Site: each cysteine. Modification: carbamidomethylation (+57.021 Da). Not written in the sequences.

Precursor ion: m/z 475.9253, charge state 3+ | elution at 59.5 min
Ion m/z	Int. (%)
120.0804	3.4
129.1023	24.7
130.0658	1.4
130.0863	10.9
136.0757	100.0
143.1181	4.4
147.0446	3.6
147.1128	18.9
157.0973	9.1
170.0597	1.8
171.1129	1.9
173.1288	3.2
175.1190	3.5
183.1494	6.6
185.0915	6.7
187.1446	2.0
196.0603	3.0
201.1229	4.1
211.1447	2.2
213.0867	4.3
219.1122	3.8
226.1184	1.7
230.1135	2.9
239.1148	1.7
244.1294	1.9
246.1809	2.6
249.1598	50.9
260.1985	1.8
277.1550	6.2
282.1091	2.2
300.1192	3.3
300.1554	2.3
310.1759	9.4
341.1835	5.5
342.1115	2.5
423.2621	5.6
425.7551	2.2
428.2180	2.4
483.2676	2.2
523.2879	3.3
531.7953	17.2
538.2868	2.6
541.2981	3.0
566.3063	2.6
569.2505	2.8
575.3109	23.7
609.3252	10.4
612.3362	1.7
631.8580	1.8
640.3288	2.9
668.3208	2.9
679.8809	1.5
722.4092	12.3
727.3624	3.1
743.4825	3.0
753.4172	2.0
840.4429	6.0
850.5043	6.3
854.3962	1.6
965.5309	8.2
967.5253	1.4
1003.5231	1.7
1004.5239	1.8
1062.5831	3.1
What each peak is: 136.0757 (Y immonium) | 249.1598 (a2) | 129.1023 (y1-H2O) | 575.3109 (y10++) | 147.1128 (y1) | 531.7953 (y9++) | 722.4092 (y6) | 130.0863 (y1-NH3) | 609.3252 (y5) | 310.1759 (y2) | 157.0973 (internal-SP-CO) | 965.5309 (y8) | 185.0915 (internal-SP) | 850.5043 (y7) | 277.1550 (b2) | 423.2621 (y3) | 341.1835 (internal-PDK) | 213.0867 (internal-PD) | 201.1229 (internal-IS) | 300.1192 (internal-SPD) | 173.1288 (internal-IS-CO) | 1062.5831 (y9) | 640.3288 (b11++) | 538.2868 (y4) | 566.3063 (y10-H2O++) | 300.1554 (internal-LAD) | 282.1091 (internal-SPD-H2O) | 483.2676 (y8++) | 425.7551 (y7++) | 244.1294 (internal-DK) | 631.8580 (y11++)
Peptide matches: {"YISPDKLADLYK": 0.99}
Formula: C67H104N14O20; Calculated mass: 1424.7551 Da; Precursor error: -0.7 ppm; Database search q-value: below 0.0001; Protein match: phosphopyruvate hydratase (eno1a, A0A8C4I1K9); Measured neutral mass: 1424.754 Da; Residues the ladder does not order: none

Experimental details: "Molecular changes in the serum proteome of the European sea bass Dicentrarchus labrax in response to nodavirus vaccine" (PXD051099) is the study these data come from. The sample comes from Dicentrarchus labrax. Serum proteins run briefly into SDS-PAGE, excised as a single band, trypsin digested; peptides separated by reverse-phase nanoLC (Vanquish Neo) and analysed label-free on an Orbitrap Exploris 480. Sample conditions: material: blood serum. Protein digestion was performed with trypsin. What were the spectra measured on? Orbitrap Exploris 480.